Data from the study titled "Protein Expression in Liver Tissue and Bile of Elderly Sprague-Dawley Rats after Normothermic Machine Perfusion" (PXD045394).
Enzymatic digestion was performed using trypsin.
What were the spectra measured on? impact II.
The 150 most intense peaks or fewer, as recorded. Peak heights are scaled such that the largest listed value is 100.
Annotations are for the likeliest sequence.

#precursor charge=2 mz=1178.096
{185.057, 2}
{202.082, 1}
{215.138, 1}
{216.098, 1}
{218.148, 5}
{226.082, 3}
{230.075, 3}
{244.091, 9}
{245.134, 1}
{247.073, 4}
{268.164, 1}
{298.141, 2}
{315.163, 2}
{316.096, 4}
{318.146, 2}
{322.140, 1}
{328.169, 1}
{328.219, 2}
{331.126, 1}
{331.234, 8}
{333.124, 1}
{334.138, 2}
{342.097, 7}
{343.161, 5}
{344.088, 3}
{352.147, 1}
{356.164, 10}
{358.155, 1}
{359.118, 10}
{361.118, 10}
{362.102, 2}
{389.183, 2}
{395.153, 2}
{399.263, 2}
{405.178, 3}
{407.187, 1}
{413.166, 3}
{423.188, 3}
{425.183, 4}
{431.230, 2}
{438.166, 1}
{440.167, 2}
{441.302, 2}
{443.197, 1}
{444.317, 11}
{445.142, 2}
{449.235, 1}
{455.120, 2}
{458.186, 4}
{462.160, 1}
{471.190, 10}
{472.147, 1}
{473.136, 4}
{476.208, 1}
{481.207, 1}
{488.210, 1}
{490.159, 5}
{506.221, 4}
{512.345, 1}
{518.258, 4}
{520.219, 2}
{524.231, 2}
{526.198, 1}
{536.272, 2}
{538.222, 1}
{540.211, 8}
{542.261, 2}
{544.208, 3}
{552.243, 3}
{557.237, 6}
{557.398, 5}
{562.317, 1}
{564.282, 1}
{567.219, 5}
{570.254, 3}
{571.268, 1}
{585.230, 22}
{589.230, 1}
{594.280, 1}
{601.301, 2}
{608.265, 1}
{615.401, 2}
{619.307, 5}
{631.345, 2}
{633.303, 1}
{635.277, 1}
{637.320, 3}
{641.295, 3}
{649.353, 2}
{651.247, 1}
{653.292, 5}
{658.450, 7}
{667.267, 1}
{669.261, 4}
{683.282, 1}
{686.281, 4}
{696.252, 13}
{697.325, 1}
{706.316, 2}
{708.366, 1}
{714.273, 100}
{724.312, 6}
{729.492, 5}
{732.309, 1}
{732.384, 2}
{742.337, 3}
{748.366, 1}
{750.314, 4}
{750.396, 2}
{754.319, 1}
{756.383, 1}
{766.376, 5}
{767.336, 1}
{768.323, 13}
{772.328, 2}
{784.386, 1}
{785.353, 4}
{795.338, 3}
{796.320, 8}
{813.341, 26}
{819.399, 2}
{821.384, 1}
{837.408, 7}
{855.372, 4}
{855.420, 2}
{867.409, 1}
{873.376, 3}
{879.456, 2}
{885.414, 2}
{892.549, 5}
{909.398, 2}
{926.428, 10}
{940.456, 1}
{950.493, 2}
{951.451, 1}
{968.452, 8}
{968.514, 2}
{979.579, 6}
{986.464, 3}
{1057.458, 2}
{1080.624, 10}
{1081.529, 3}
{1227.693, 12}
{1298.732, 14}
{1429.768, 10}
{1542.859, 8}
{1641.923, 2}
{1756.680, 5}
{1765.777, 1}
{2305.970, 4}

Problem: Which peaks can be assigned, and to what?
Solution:
218.148: y2 +AK
331.234: y3 +L
444.317: y4 +I
557.398: y5 +I
658.450: y6 +T
729.492: y7 +A
892.549: y8 +Y
979.579: y9 +S
1080.624: y10 +T
1227.693: y11 +F
1298.732: y12 +A
1429.768: y13 +M
1542.859: y14 +L
1641.923: y15 +V
356.164: b3 +(pyro)-QLM
471.190: b4 +D
585.230: b5 +N
714.273: b6 +E
813.341: b7 +V
926.428: b8 +L
1057.458: b9 +M
567.219: b5-H2O
696.252: b6-H2O
795.338: b7-H2O
796.320: b7-NH3
909.398: b8-NH3
328.169: a3
443.197: a4
557.237: a5
686.281: a6
785.353: a7
202.082: int DN-CO
215.138: int TI
216.098: int NE-CO
226.082: int NE-H2O
230.075: int DN
244.091: int NE
247.073: int MD
322.140: int SYA
328.219: int TII
334.138: int TSY-H2O
343.161: int NEV
352.147: int TSY
359.118: int DNE
361.118: int MDN
423.188: int TSYA
441.302: int TIIL
449.235: int YATI
458.186: int DNEV
490.159: int MDNE

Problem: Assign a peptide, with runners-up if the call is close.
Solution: (pyro)-QLMDNEVLMAFTSYATIILAK
Est. probability: 99%
Also possible: none close

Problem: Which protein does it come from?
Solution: Microsomal glutathione S-transferase 1 (Mgst1, P08011), residues 6 to 26.

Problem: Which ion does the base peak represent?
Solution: Peak m/z 714.273 -> b6: the first 6 residues (QLMDNE), charge 1+.

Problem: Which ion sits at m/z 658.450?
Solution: m/z 658.450 is labelled y6, which refers to the last 6 residues (TIILAK), charge 1+.